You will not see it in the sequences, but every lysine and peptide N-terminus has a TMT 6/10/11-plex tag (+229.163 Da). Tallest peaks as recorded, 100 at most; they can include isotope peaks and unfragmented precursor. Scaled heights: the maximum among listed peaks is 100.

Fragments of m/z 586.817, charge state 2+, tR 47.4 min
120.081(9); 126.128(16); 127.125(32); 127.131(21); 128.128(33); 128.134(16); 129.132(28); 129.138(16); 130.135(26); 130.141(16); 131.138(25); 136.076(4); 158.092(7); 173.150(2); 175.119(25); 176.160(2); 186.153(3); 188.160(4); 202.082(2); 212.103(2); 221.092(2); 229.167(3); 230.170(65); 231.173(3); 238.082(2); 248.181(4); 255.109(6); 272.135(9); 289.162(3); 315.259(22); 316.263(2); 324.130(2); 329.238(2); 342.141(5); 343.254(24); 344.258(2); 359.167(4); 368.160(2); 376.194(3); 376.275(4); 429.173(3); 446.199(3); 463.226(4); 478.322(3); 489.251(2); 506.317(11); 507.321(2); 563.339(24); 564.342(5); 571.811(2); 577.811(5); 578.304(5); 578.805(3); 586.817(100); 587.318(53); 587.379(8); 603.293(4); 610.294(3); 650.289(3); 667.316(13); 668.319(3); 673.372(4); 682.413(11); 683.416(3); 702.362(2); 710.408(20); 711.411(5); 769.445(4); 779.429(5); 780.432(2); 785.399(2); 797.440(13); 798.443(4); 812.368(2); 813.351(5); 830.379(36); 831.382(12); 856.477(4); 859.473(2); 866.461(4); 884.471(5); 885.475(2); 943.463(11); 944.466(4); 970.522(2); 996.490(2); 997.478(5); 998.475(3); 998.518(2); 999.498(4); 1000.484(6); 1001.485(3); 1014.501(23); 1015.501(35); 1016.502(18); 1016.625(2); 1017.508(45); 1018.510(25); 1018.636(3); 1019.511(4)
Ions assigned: parent++ = 586.817; intact tag = 230.170; parent++ iso1 = 587.318; y7 = 830.379; reporter ion = 128.128; reporter ion = 127.125; reporter ion = 129.132; reporter ion = 130.135; reporter ion = 131.138; y1 = 175.119; b1 = 343.254; b3 = 563.339; a1 = 315.259; reporter ion = 127.131; b4 = 710.408; reporter ion = 126.128; reporter ion = 129.138; reporter ion = 128.134; reporter ion = 130.141; y6 = 667.316; b5 = 797.440; y7 iso1 = 831.382; a4 = 682.413; b2 = 506.317; y2-NH3 = 272.135; imm. F = 120.081; y1-NH3 = 158.092; parent-H2O++ = 577.811; parent-NH3++ = 578.304; y7-NH3 = 813.351; b4 iso1 = 711.411; b6 = 884.471; b5-H2O = 779.429; b3 iso1 = 564.342; b5 iso1 = 798.443; b6-H2O = 866.461; a6 = 856.477; imm. Y = 136.076; y3-NH3 = 359.167; a5 = 769.445; y4 = 463.226; y4-NH3 = 446.199; y6 iso1 = 668.319; intact tag iso1 = 231.173; y2 = 289.162; y6-NH3 = 650.289; y5 = 610.294; y3 = 376.194; a2 = 478.322; a4 iso1 = 683.416; parent-NH3++ iso1 = 578.805; b1 iso1 = 344.258; b7 = 998.518; internal-YGF = 368.160; b6 iso1 = 885.475; y7-H2O = 812.368; a1 iso1 = 316.263; b2 iso1 = 507.321; internal-SN = 202.082; b5-H2O iso1 = 780.432; a7 = 970.522; internal-YG = 221.092
Call: IYGFSSNR [very strong, 99%]
Molecular formula: C50[13C]4H82N13[15N]O15
Intensity explained: 75%
Backbone bonds with an ion: 7 of 7
Neutral mass: 1171.619 Da
Residues the ladder does not order: none

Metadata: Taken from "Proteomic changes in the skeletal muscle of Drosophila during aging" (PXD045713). Taxonomy: Drosophila melanogaster. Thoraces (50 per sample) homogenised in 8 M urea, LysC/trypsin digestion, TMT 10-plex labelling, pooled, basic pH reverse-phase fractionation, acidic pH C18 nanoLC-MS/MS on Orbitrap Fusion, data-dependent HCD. Conditions of this sample: run type: fraction series; strain: w1118; material: thorax (skeletal muscle), male; mixed conditions: age 1 week and 8 weeks; fraction: 7. Enzyme: trypsin. Instrument = Orbitrap Fusion; fragmentation = HCD.